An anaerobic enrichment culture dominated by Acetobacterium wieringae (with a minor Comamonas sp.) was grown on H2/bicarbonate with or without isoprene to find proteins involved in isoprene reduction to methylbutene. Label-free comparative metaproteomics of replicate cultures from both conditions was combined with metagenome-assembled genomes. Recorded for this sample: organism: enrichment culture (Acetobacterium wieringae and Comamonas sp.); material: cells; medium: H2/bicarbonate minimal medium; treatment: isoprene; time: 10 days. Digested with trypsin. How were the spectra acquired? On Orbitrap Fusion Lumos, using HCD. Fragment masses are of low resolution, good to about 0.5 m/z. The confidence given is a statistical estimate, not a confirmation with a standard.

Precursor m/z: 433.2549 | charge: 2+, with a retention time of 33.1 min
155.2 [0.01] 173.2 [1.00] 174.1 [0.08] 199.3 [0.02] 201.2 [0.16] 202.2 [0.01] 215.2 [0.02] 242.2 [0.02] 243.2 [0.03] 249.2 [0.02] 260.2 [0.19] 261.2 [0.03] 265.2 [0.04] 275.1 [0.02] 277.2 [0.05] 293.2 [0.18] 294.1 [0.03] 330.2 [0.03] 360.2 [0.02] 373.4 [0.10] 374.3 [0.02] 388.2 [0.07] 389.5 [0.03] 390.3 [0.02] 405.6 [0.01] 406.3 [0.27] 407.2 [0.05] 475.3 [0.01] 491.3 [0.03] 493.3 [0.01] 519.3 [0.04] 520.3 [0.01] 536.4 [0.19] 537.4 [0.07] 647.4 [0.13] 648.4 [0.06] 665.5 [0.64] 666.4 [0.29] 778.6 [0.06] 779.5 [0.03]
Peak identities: 173.2: a2, 201.2: b2, 242.2: y2-H2O, 243.2: y2-NH3, 260.2: y2, 330.2: b3, 373.4: y3, 374.3: y3 iso1, 475.3: b4-H2O, 493.3: b4, 519.3: y4-NH3, 520.3: y4-NH3 iso1, 536.4: y4, 537.4: y4 iso1, 647.4: y5-H2O, 665.5: y5, 666.4: y5 iso1, 778.6: y6, 779.5: y6 iso1
Proposed peptide: SLEYLIK - 99%
Molecular formula: C41H68N8O12 | Error: -0.5 ppm | Matched intensity: 74% | Backbone bonds with an ion: 5 of 6 | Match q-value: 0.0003 | Measured neutral mass: 864.495 Da